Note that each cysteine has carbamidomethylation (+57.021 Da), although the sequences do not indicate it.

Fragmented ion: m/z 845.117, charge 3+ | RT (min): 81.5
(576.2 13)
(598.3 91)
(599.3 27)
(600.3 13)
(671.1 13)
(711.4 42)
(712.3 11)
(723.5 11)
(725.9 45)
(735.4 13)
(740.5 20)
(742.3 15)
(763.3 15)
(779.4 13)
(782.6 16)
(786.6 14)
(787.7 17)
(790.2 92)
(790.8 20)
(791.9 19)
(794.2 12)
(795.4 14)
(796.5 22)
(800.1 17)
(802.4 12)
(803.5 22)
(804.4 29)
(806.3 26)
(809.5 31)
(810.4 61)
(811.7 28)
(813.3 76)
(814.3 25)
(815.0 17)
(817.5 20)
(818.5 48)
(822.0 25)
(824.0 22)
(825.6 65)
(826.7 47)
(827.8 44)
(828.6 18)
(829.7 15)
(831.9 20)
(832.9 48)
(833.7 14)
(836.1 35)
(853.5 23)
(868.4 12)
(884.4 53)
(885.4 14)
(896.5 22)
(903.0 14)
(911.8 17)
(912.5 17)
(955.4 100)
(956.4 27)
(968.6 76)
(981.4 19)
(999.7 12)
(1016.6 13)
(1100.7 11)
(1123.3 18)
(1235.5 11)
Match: [Acetyl]-ADSAAAAAAAAAQPSTVGQAVIPLVNR [probable]
Formula: C108H181N33O37
Share of listed intensity explained: 50%
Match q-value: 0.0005
Precursor neutral mass: 2532.329 Da
Order not fixed by the main ion series: A1-A9, P14-A20, P23-V25, N26-R27
Fragment ions:
(576.2 13) n/a
(598.3 91) y5
(599.3 27) y5 iso1
(600.3 13) n/a
(671.1 13) n/a
(711.4 42) y6
(712.3 11) y6 iso1
(723.5 11) n/a
(725.9 45) y14(2+)
(735.4 13) n/a
(740.5 20) n/a
(742.3 15) b9
(763.3 15) n/a
(779.4 13) n/a
(782.6 16) n/a
(786.6 14) n/a
(787.7 17) n/a
(790.2 92) y15(2+)
(790.8 20) n/a
(791.9 19) n/a
(794.2 12) n/a
(795.4 14) n/a
(796.5 22) n/a
(800.1 17) n/a
(802.4 12) n/a
(803.5 22) n/a
(804.4 29) n/a
(806.3 26) n/a
(809.5 31) n/a
(810.4 61) y7
(811.7 28) n/a
(813.3 76) b10
(814.3 25) b10 iso1
(815.0 17) n/a
(817.5 20) n/a
(818.5 48) n/a
(822.0 25) n/a
(824.0 22) n/a
(825.6 65) y16(2+)
(826.7 47) n/a
(827.8 44) n/a
(828.6 18) n/a
(829.7 15) n/a
(831.9 20) n/a
(832.9 48) n/a
(833.7 14) n/a
(836.1 35) n/a
(853.5 23) b20-H2O(2+)
(868.4 12) n/a
(884.4 53) b11
(885.4 14) b11 iso1
(896.5 22) y18(2+)
(903.0 14) b21-H2O(2+)
(911.8 17) n/a
(912.5 17) n/a
(955.4 100) b12
(956.4 27) b12 iso1
(968.6 76) b22(2+)
(981.4 19) n/a
(999.7 12) n/a
(1016.6 13) n/a
(1100.7 11) n/a
(1123.3 18) b25(2+)
(1235.5 11) n/a

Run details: Protease: trypsin. Ion dissociation was performed by CID. The fragment scans are low resolution (about ±0.5 m/z).